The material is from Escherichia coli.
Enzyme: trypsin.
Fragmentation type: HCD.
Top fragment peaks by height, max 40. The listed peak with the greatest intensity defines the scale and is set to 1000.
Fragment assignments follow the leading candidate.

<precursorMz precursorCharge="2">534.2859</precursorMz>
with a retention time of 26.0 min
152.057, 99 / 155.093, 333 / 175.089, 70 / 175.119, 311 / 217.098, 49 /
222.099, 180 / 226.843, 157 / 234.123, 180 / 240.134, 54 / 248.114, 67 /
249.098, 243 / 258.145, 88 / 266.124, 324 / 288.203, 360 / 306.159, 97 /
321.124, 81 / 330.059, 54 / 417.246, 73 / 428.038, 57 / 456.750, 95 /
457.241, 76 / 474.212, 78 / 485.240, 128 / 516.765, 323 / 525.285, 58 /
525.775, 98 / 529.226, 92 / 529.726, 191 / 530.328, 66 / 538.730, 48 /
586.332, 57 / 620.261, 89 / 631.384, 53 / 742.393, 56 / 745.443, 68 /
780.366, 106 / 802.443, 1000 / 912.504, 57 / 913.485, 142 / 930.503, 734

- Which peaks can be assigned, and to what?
  m/z 175.119: y1+
m/z 288.203: y2+
m/z 417.246: y3+
m/z 530.328: y4+
m/z 631.384: y5+
m/z 802.443: y7+
m/z 930.503: y8+
m/z 266.124: b2+
m/z 780.366: b7+
m/z 912.504: y8-H2O+
m/z 913.485: y8-NH3+
m/z 456.750: y8-H2O++
m/z 457.241: y8-NH3++
m/z 248.114: b2-H2O+
m/z 249.098: b2-NH3+
m/z 525.285: precursor-H2O++
m/z 525.775: precursor-NH3++

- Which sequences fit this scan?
  HQGNTIEIR
Confidence: 99%
Next best: nothing close

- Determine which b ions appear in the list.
  b2 and b7.